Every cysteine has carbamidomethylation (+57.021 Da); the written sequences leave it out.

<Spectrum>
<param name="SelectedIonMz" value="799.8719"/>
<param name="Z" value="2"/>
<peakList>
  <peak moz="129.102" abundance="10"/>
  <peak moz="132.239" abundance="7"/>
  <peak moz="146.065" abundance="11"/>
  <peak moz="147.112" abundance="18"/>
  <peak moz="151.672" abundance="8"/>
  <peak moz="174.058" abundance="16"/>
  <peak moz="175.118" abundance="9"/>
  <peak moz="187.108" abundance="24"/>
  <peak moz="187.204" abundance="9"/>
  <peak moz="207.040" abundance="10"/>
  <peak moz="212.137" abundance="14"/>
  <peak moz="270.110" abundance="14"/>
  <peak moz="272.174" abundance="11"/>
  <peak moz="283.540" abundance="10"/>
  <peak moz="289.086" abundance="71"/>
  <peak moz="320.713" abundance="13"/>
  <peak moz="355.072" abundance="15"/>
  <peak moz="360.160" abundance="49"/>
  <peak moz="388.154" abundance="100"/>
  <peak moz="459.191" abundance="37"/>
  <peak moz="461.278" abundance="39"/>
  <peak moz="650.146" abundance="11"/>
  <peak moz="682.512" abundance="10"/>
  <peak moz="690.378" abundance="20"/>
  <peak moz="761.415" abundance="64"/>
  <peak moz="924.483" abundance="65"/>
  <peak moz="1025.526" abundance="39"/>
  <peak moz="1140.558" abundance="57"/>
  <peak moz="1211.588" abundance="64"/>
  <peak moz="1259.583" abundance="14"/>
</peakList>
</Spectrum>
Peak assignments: {"147.112": "y1", "461.278": "y4", "690.378": "y6", "761.415": "y7", "924.483": "y8", "1025.526": "y9", "1140.558": "y10", "1211.588": "y11", "174.058": "b1", "289.086": "b2", "388.154": "b3", "459.191": "b4", "129.102": "y1-H2O", "146.065": "a1", "360.160": "a3"}
Ranking:
* [Acetyl]-MDVADTYATQSQVK (confidence 99%)
Mods: acetylation on the N-terminus | Elemental formula: C67H107N17O26S | Monoisotopic mass: 1597.7294 Da | Error: -0.1 ppm | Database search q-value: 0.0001 | Neutral mass: 1597.729 Da | Order not shown by the fragments: T9-Q10, S11-V13

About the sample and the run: Species in the dataset: Spodoptera frugiperda and Trichoplusia ni. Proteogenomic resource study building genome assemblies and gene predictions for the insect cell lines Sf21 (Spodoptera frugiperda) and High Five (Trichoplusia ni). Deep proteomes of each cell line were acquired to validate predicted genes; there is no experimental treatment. Sample details: strain: High Five; material: cells; extract: tryptic peptides, high pH reversed-phase prefractionated; method: MaxQuant Andromeda peak list, HCD FTMS. Proteolysis: trypsin. Fragment peaks have been charge-reduced to 1+ wherever their charge could be determined.